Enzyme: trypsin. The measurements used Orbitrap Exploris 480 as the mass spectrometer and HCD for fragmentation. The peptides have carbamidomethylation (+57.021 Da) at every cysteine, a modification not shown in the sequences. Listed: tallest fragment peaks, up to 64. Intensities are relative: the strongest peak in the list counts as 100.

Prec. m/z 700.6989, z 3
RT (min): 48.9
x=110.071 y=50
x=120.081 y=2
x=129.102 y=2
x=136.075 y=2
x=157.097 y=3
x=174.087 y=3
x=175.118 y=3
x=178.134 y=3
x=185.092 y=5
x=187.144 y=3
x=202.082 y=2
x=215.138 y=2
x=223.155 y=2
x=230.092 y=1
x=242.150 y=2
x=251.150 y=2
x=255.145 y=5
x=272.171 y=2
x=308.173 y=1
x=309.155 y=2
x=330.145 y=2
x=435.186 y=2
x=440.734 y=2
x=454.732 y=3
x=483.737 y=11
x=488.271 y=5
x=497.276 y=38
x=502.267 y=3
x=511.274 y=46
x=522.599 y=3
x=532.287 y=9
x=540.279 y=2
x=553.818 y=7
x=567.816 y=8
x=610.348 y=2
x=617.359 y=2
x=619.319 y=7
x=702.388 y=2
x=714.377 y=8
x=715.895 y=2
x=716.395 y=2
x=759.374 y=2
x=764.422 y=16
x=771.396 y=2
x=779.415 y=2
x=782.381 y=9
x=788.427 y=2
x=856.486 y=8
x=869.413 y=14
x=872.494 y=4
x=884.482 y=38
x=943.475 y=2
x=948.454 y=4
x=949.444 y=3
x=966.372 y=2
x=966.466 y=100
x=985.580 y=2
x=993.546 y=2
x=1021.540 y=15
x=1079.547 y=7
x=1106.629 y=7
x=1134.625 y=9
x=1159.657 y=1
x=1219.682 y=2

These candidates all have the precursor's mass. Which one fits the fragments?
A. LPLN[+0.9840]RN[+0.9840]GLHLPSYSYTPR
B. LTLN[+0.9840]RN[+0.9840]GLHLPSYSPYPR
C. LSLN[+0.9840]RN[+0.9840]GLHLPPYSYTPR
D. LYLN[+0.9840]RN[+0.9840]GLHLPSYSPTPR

The answer is B. Matching b and y ions: 2 for A, 19 for B, 2 for C and 2 for D.

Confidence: 95%
Fragment assignments:
* 110.071 = imm. H
* 136.075 = imm. Y
* 157.097 = internal PS-CO
* 175.118 = y1
* 185.092 = internal PS
* 187.144 = a2
* 215.138 = b2
* 223.155 = internal LH-CO
* 251.150 = internal LH
* 255.145 = y2-NH3
* 272.171 = y2
* 308.173 = internal GLH
* 435.186 = internal PSYS
* 483.737 = y8^2
* 502.267 = b9-H2O^2
* 511.274 = b9^2
* 532.287 = y4
* 540.279 = y9^2
* 567.816 = b10^2
* 619.319 = y5
* 714.377 = b6
* 771.396 = b7
* 782.381 = y6
* 856.486 = a8
* 869.413 = y7
* 884.482 = b8
* 943.475 = y16^2
* 948.454 = y8-H2O
* 949.444 = y8-NH3
* 966.466 = y8
* 993.546 = a9
* 1021.540 = b9
* 1079.547 = y9
* 1106.629 = a10
* 1134.625 = b10